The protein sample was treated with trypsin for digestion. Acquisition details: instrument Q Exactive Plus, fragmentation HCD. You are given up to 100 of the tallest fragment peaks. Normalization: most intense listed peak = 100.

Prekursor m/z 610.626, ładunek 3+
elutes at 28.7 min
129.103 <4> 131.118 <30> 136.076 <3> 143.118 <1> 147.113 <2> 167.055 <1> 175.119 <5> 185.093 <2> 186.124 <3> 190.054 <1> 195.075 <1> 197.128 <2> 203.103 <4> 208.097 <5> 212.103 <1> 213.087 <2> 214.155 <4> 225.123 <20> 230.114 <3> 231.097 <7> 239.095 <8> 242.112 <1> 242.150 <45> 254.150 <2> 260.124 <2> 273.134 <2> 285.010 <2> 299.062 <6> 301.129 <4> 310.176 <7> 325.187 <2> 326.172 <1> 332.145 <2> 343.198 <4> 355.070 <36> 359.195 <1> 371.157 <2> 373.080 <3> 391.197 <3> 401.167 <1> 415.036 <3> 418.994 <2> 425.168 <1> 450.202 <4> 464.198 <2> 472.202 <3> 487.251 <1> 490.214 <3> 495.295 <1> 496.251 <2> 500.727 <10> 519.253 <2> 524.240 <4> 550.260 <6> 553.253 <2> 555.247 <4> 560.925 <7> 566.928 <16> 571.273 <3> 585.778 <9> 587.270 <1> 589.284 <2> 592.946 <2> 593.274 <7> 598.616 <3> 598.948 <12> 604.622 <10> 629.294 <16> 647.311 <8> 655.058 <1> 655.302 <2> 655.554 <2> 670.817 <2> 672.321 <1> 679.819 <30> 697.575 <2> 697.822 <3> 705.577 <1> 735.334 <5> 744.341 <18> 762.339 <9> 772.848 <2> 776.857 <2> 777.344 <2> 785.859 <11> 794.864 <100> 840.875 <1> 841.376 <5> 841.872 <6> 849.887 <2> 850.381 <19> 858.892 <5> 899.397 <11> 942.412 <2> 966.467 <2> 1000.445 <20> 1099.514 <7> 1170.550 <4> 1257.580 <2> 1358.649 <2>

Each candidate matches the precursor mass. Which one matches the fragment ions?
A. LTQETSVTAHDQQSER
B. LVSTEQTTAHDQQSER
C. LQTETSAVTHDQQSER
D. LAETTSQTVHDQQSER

C. b and y ions matched in the spectrum: 16 for A, 8 for B, 21 for C and 10 for D.

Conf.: confident
Marked peaks:
- 175.119: y_1
- 391.197: y_3
- 519.253: y_4
- 647.311: y_5
- 762.339: y_6
- 899.397: y_7
- 450.202: y_7^2
- 1000.445: y_8
- 500.727: y_8^2
- 1099.514: y_9
- 550.260: y_9^2
- 1170.550: y_10
- 585.778: y_10^2
- 1257.580: y_11
- 629.294: y_11^2
- 679.819: y_12^2
- 744.341: y_13^2
- 794.864: y_14^2
- 858.892: y_15^2
- 242.150: b_2
- 343.198: b_3
- 670.817: y_12-H2O^2
- 735.334: y_13-H2O^2
- 785.859: y_14-H2O^2
- 849.887: y_15-H2O^2
- 850.381: y_15-NH3^2
- 225.123: b_2-NH3
- 325.187: b_3-H2O
- 326.172: b_3-NH3
- 214.155: a_2
- 604.622: precursor-H2O^3
- 203.103: int(TE-CO)
- 212.103: int(QT-H2O)
- 213.087: int(TE-H2O)
- 230.114: int(QT)
- 231.097: int(TE)
- 242.112: int(TSA-H2O)
- 260.124: int(TSA)
- 332.145: int(TET)
- 359.195: int(TSAV)